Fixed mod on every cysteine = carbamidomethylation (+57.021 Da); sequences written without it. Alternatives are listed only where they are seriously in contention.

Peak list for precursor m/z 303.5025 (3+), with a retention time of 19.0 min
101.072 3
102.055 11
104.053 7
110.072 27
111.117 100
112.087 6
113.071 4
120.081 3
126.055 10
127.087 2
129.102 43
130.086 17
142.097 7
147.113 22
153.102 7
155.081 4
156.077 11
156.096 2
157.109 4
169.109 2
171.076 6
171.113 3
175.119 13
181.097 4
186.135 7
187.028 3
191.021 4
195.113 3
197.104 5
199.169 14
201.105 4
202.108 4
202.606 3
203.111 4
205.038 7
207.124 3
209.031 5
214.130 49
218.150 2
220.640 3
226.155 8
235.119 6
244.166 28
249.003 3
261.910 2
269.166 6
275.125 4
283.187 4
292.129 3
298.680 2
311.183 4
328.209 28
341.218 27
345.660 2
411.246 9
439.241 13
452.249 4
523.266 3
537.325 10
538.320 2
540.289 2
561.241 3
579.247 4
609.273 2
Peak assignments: 147.11 y1, 244.17 y2, 341.22 y3, 171.11 y3++, 214.13 b2, 311.18 b3, 156.10 b3++, 439.24 b4, 129.10 y1-H2O, 130.09 y1-NH3, 226.16 y2-H2O, 452.25 y4-H2O, 197.10 b2-NH3, 186.14 a2, 283.19 a3, 411.25 a4, 101.07 immonium Q, 102.06 immonium E, 112.09 immonium R-NH3
Best match: RGPQEPPK
Confidence: 99%
Chemical formula: C39H65N13O12; Intensity explained: 43%; Bonds covered: 6 of 7

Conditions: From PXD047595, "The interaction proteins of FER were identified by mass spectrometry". organism=Arabidopsis thaliana. Experimental condition: genotype: FER-GFP transgenic; treatment: FER-GFP pull-down. Digestion of the proteins employed trypsin. These are HCD spectra acquired on Q Exactive Plus.